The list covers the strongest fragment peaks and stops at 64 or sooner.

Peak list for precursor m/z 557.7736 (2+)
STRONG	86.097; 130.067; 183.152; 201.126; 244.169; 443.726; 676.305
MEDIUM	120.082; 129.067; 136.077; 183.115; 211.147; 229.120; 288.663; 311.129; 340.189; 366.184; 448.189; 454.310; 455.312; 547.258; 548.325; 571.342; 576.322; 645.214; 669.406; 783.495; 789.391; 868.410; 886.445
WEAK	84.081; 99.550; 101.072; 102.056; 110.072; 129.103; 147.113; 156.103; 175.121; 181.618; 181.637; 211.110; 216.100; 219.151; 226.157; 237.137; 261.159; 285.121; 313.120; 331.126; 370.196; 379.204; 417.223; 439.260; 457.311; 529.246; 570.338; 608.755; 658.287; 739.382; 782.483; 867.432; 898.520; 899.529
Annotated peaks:
311.129 → y2
448.189 → y3
547.258 → y4
676.305 → y5
789.391 → y6
886.445 → y7
443.726 → y7^2+
229.120 → b2
439.260 → b4
529.246 → y4-18
658.287 → y5-18
211.110 → b2-18
102.056 → a1
201.126 → a2
183.152 → int. PI-28
211.147 → int. PI
237.137 → int. VH
340.189 → int. PIE
366.184 → int. EVH
576.322 → int. PIEVH
86.097 → immonium L/I
110.072 → immonium H
136.077 → immonium Y
Top candidate: EVPIEVHYE (almost certain)
Molecular formula: C51H75N11O17
Error: -1.4 ppm
Share of listed intensity explained: 52%
Bonds covered: 6 of 8
Termini: one end was not made by the enzyme

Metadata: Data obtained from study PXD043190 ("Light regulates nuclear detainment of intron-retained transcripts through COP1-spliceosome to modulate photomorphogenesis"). Sample origin: Arabidopsis thaliana. Sample conditions: genotype: DCS2 overexpression (YFP tag); treatment: immunoprecipitation bait DCS2 (YFP tag). Proteolysis was carried out with trypsin. MS/MS on Orbitrap Fusion, fragmentation by HCD.